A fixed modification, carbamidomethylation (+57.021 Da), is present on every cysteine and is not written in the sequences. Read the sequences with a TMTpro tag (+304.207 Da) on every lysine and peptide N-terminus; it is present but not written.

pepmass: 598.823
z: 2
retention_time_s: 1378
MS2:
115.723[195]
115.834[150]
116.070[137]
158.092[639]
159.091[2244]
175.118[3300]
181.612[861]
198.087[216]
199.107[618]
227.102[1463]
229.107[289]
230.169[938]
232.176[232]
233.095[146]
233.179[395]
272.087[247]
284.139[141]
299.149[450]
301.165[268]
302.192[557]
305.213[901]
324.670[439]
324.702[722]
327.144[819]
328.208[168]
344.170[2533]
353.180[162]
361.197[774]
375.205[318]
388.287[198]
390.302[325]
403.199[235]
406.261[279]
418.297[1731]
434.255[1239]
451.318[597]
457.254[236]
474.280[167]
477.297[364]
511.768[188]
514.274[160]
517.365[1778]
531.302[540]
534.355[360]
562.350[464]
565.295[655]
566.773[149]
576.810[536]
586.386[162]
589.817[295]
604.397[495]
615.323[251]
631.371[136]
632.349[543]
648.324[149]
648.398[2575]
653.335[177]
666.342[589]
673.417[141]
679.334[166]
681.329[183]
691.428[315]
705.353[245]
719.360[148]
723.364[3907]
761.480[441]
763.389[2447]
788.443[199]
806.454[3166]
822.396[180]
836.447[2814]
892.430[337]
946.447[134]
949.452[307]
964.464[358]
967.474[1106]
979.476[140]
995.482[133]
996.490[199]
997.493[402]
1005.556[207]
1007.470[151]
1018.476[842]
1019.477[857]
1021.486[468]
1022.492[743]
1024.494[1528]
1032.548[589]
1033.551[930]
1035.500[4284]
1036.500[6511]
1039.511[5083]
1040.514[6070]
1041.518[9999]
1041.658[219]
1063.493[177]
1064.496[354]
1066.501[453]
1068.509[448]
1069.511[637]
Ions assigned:
b4: 723.364
y1: 175.118
b5: 836.447
y2-NH3: 344.170
y6: 763.389
immonium W: 159.091
b1: 434.255
intact tag: 305.213
y2: 361.197
b2: 565.295
y1-NH3: 158.092
b3: 666.342
y5: 632.349
y4: 531.302
parent-H2O²⁺: 589.817
a1: 406.261
y5-NH3: 615.323
b4-H2O: 705.353
y3-NH3: 457.254
MTGI internal: 403.199
y3: 474.280
y4-NH3: 514.274
Rank 1: EMTGIWR (high) / EMTGLWR (very low)
These differ only by I and L, which have the same mass.
PTMs: only the fixed ones; Chemical formula: C47[13C]7H86N12[15N]2O14S; Explained intensity: 27%; Order taken from the database: none

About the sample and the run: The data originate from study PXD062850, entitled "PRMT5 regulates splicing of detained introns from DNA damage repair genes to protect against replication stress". organism=Homo sapiens. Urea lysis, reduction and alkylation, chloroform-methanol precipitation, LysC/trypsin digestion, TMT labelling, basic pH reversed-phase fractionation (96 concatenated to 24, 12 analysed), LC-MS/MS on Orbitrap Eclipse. Conditions of this sample: material: Merkel cell carcinoma cells. Proteolytic enzyme: trypsin. The fragmentation method was HCD, and the measurements were made on Orbitrap Eclipse.